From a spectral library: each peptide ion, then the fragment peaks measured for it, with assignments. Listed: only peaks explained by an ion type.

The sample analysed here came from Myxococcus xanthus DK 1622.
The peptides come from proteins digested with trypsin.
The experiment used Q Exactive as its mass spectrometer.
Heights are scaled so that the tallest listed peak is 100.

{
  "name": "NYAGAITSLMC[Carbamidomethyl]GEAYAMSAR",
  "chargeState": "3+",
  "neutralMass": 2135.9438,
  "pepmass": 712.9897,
  "productMz": [157.134,158.093,159.077,173.093,173.129,175.119,185.129,187.071,187.144,197.129,200.103,201.087,201.124,207.113,215.139,218.060,235.108,246.156,250.119,258.109,261.087,278.113,284.161,292.078,302.171,316.161,332.124,333.188,347.102,349.151,418.138,449.215,460.180,464.229,477.209,535.266,562.296,573.266,590.290,691.339,698.327,760.361,769.366,873.447,891.453,898.414,955.428,1115.460,1246.503,1359.594,1446.618],
  "rel_int": [18,8,10,15,15,46,16,22,13,15,11,8,22,15,15,16,14,16,70,9,17,47,10,11,8,10,10,37,28,30,10,10,15,59,29,90,9,16,17,9,96,14,97,19,10,25,100,86,42,10,8],
  "ann": ["int AI-28","y1-17","int SA","int EA-28","int SL-28","y1","int AI","int GE","int IT-28","int IT-18","int AGA","int EA","int SL","int YA-28","int IT","int C[Carbamidomethyl]G","int YA","y2","a2","int GEA","b2-17","b2","int ITS-18","int MC[Carbamidomethyl]","int ITS","y3-17","b3-17","y3","int C[Carbamidomethyl]GE","b3","int C[Carbamidomethyl]GEA","a5","b5-17","y4","b5","y5","a6","b6-17","b6","b7","y6","b8-18","y7","b9-18","b9","y8","y9","y10","y11","y12","y13"]
}
Probability: 99%

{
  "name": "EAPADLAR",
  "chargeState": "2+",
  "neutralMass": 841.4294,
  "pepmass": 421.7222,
  "productMz": [70.066,84.045,86.097,88.040,102.055,112.087,141.102,157.108,158.092,169.097,173.092,175.119,183.077,201.086,229.129,246.156,280.129,284.124,312.677,321.682,359.240,474.267,545.304,642.357],
  "rel_int": [100,4,33,1,6,3,19,1,4,13,21,21,9,5,1,8,3,13,1,70,17,27,41,25],
  "ann": ["Imm-P","Imm-E-18","Imm-L/I","Imm-D","a1","Imm-R-17","int AP-28","y1-18","y1-17","int AP","a2","y1","b2-18","b2","y2-17","y2","b3-18","int PAD","y6-18(2+)","y6(2+)","y3","y4","y5","y6"]
}
Probability: 99%

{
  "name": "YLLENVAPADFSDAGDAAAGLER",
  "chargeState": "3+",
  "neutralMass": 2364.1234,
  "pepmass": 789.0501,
  "productMz": [169.097,171.113,175.119,187.071,203.066,207.113,214.118,215.140,235.108,243.134,244.094,249.160,263.103,274.103,277.155,284.124,285.156,287.137,304.161,332.124,350.135,355.161,357.178,417.247,431.192,474.269,518.228,519.283,545.305,616.345,687.380,715.364,732.392,781.859,786.403,802.405,803.427,841.416,859.428,930.467,1045.490,1086.550,1132.523],
  "rel_int": [13,7,32,7,6,6,6,6,10,8,13,17,7,4,21,45,4,6,13,6,4,11,7,3,15,44,6,6,50,56,66,12,24,10,21,30,38,4,100,40,28,16,23],
  "ann": ["int AP","int VA","y1","int AD","int SD","int FS-28","int NV","int LE-28","int FS","int LE","int EN","a2","int DF","int SDA","b2","int PAD","int NVA","y2-17","y2","int DFS-18","int DFS","int APAD","int LEN","y3","int PADF","y4","int PADFS","b4","y5","y6","y7","b6-17","b6","y16(2+)","b7-17","y8","b7","y9-18","y9","y10","y11","b10","y12"]
}
Probability: 99%